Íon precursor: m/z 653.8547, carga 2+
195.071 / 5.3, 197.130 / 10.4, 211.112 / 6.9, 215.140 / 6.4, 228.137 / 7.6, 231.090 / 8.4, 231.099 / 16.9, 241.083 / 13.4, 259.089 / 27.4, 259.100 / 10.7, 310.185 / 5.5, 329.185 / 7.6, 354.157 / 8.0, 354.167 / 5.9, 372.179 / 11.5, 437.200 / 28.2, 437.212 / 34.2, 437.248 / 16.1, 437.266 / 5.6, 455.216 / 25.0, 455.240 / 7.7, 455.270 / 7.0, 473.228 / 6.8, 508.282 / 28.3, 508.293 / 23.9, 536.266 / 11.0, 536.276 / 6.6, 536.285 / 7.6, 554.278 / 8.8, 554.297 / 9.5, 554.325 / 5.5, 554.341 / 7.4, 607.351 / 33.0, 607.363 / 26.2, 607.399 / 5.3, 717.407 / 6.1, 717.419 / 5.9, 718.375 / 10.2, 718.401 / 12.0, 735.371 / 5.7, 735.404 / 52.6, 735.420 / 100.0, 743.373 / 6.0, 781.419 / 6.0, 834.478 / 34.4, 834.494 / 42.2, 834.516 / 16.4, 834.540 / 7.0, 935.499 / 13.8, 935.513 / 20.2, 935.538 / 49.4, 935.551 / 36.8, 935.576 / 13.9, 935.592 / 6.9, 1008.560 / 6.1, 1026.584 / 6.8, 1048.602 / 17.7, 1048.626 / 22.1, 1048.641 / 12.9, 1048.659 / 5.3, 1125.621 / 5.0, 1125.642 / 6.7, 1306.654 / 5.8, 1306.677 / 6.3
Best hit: EELTVQVARVY
P(correct): 0.99
Chemical formula: C58H95N15O19
Calculated monoisotopic mass: 1305.6929 Da
Protein: Cilia- and flagella-associated protein 298 (CFAP298, P57076)
Position in protein: 25-35
Taxon: Homo sapiens
Observed mass: 1305.695 Da
Peak assignments: 197.130 is int(LT-H2O), 215.140 is int(LT), 228.137 is int(VQ), 231.099 is a2, 241.083 is b2-H2O, 259.089 is b2, 329.185 is int(TVQ), 354.167 is b3-H2O, 372.179 is b3, 437.248 is y3, 455.216 is b4-H2O, 473.228 is b4, 508.293 is y4, 554.278 is b5-H2O, 554.325 is b10-H2O++, 607.351 is y5, 718.401 is y6-NH3, 735.420 is y6, 781.419 is b7-H2O, 834.478 is y7, 935.538 is y8, 1008.560 is b9-H2O, 1026.584 is b9, 1048.626 is y9, 1125.621 is b10

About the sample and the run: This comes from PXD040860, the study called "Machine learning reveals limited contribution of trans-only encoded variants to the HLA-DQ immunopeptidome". Sample origin: Homo sapiens. The sample: run type: fraction series; strain: IHW09090; material: HLA-homozygous B lymphoblastoid cells; medium: RPMI with 15% fetal bovine serum and sodium pyruvate; extract: HLA-DQ-bound peptides (SPVL3 antibody affinity eluate); fraction: RP-HPLC fraction 21. The spectra come from peptides that were not subjected to protease digestion. MS/MS acquired on TripleTOF 5600.